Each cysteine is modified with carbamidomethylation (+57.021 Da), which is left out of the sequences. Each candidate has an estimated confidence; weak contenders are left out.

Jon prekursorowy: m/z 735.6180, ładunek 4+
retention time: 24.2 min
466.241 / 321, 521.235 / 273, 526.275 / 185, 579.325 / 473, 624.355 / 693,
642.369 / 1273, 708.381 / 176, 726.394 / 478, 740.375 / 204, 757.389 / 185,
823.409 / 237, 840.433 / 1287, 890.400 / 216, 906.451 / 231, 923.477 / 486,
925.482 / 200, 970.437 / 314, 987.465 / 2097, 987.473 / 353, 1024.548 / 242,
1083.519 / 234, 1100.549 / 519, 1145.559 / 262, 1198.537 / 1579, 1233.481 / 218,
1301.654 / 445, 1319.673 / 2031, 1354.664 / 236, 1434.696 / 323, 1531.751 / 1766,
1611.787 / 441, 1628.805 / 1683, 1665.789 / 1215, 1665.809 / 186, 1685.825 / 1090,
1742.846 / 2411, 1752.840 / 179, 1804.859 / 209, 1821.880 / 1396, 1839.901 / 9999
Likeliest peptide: TNHLLFNM(+15.99)LPGGPPDYNTALDVPRDR - confident, 99%
PTMs: oxidation on M8
Chemical formula: C129H199N37O40S
Theoretical neutral mass: 2938.4396 Da
Share of listed intensity explained: 81%
Backbone bonds with an ion: 14 of 25
From protein: Exostosin-2 (EXT2, Q93063)
Protein's organism: Homo sapiens
Peptide ends: one end was not made by the enzyme
Peak labels: b4+ at 466.24 | int PGGPPD at 521.24 | y4-NH3+ at 526.28 | b5+ at 579.33 | y5-H2O+ at 624.36 | y5+ at 642.37 | b6-H2O+ at 708.38 | b6+ at 726.39 | y6-NH3+ at 740.38 | y6+ at 757.39 | b7-NH3+ at 823.41 | b7+ at 840.43 | b8-CH4SO+ at 923.48 | b8-NH3+ at 970.44 | b8+ at 987.47 | y9-H2O+ at 1024.55 | b9+ at 1100.55 | y11-H2O+ at 1301.65 | y11+ at 1319.67 | y12+ at 1434.70 | y13+ at 1531.75 | y14-NH3+ at 1611.79 | y14+ at 1628.81 | y15+ at 1685.83 | y16+ at 1742.85 | y17-H2O+ at 1821.88 | y17+ at 1839.90

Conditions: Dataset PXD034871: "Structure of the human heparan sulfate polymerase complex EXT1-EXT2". This one is from Homo sapiens. Quality control of a purified recombinant human EXT1-EXT2 heparan sulfate polymerase complex, secreted from FreeStyle 293-F cells, before cryo-EM structure determination. A single proteomic run of the purified protein was made to confirm its composition. Sample conditions: strain: FreeStyle 293-F; material: purified recombinant protein complex (EXT1-EXT2); genotype: co-expression of N-terminally truncated EXT1 and EXT2 (His-tagged, secreted); extract: in-gel trypsin digest. The proteins were cleaved with trypsin. Instrument: Q Exactive.